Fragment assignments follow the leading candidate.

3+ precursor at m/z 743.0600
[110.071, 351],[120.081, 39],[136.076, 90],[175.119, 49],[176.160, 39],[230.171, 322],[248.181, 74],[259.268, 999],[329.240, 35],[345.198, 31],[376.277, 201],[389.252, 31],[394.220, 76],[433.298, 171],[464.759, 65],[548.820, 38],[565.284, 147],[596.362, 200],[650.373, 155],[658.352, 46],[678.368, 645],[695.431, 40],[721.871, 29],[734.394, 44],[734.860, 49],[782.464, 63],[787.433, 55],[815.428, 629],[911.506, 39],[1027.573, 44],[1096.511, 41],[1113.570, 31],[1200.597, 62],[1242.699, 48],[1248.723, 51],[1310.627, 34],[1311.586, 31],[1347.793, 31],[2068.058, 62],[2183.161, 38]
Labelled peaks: b4 = 678.368, b5 = 815.428, Imm-H = 110.071, intact tag = 230.171, y1 = 376.277, y3 = 596.362, y2 = 433.298, a4 = 650.373, b3 = 565.284, Imm-Y = 136.076, b6^2+ = 464.759, y5 = 782.464, y9 = 1200.597, a5 = 787.433, b7 = 1027.573, y4 = 695.431, y6 = 911.506, y8 = 1113.570, b1 = 345.198
Putative peptide: (+229.16)-DYGLHIVSSDESVYGK(+229.16), 99%
Modified residues: a TMT 6/10/11-plex tag on the N-terminus and a TMT 6/10/11-plex tag on K16
Theoretical neutral mass: 2226.1574 Da
Matched intensity: 64%
Cleavages seen: 13 of 15
From protein: DNA polymerase I (polA, O34996)
Location: 420-435
Stretches of unproven order: Y2-G3, S9-D10

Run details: Derived from Bacillus subtilis PY79. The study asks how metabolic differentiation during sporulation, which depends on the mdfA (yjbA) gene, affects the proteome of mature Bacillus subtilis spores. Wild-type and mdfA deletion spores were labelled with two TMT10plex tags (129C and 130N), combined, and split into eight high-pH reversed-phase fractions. Sample details: strain: PY79; material: mature spores; extract: high pH reversed-phase peptide fraction; fraction: 3. Proteins were digested with trypsin. Instrument | Orbitrap Fusion.